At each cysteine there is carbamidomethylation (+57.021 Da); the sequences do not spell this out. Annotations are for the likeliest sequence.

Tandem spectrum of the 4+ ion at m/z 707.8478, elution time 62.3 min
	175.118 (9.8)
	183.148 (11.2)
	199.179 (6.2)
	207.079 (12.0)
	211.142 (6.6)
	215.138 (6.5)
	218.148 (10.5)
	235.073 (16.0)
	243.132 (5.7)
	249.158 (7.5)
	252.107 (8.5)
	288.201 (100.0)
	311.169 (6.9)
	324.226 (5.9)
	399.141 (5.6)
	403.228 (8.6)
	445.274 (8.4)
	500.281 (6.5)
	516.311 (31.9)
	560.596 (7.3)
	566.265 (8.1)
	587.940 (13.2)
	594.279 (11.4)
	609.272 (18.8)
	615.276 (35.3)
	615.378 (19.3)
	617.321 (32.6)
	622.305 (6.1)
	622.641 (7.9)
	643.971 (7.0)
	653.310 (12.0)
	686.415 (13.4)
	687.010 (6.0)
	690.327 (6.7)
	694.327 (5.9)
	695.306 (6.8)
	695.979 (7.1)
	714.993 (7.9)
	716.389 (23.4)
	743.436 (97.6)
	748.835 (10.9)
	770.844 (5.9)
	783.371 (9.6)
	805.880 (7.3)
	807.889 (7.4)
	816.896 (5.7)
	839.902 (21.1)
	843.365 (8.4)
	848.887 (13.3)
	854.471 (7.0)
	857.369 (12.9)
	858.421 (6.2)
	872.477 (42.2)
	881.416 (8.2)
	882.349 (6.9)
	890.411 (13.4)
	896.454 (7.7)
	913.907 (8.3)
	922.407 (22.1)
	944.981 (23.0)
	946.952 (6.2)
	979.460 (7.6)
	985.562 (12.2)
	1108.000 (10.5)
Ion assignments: 175.118: y(1), 288.201: y(2), 403.228: y(3), 516.311: y(4), 615.378: y(5), 686.415: y(6), 743.436: y(7), 872.477: y(8), 985.562: y(9), 252.107: b(2), 399.141: b(3), 748.835: b(13)++, 848.887: b(15)++, 566.265: b(15)+++, 922.407: b(16)++, 615.276: b(16)+++, 695.979: b(18)+++, 714.993: b(19)+++, 854.471: y(8)-H2O, 207.079: SM(ox)-CO internal, 215.138: EI-CO internal, 235.073: SM(ox) internal, 243.132: EI internal
Match: HNM(ox)LGGCPKERAEISM(ox)LEGAVLDIR
Match confidence: 99%
Chemical formula: C117H198N36O39S3
Calculated monoisotopic mass: 2827.3779 Da
Cleavages seen: 13 of 24
Organism: Schistosoma japonicum

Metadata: This sample is of Mus musculus origin. The study asks how the Rac-GEF Tiam1 controls neutrophil adhesion, migration and effector responses. Proteins binding nucleotide-free GST-Rac1-G15A were pulled down from fMLP-stimulated wild type and Tiam1 knockout mouse neutrophils and identified by mass spectrometry. Experimental condition: material: neutrophils; treatment: fMLP; bait GST-Rac1-G15A; extract: GST-Rac1-G15A pull-down, high-pH reversed-phase fractions. Protease: trypsin. Acquisition details: instrument Orbitrap Fusion Lumos, fragmentation HCD.